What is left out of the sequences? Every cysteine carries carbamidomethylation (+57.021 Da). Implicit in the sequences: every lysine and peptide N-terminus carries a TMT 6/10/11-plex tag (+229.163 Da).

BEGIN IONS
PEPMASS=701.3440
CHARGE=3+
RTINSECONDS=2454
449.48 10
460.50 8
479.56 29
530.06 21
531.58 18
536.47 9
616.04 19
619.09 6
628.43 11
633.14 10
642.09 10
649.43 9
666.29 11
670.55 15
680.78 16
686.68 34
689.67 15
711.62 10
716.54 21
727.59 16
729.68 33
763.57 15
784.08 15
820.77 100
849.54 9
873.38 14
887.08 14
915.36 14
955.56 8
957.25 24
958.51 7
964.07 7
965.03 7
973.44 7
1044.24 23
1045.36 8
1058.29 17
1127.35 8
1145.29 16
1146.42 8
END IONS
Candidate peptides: {"TEAPTWETHGNLMTER": "99%"}
Mods: only the fixed ones; Chemical formula: C87[13C]4H141N24[15N]O30S; Error: +0.0 ppm; Species: Homo sapiens; Neutral mass: 2101.010 Da
Explained peaks:
536.47 y4
649.43 y5
763.57 y6
820.77 y7
957.25 y8
479.56 y8++
530.06 y9++
628.43 b4
915.36 b6
642.09 b9++
670.55 b10++
727.59 b11++
784.08 b12++
849.54 b13++
955.56 b15-H2O++
729.68 b5 or y12-NH3++

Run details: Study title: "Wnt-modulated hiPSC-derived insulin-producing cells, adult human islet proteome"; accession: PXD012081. The sample was sourced from Homo sapiens. Experimental condition: run type: fraction series; material: hiPSC-derived pancreatic endocrine cells and adult pancreatic islets (mixed in TMT pool); extract: basic pH reversed-phase peptide fraction. The peptides come from proteins digested with trypsin. Instrument = Orbitrap Fusion; fragmentation = CID. Fragment m/z values are accurate only to about 0.5.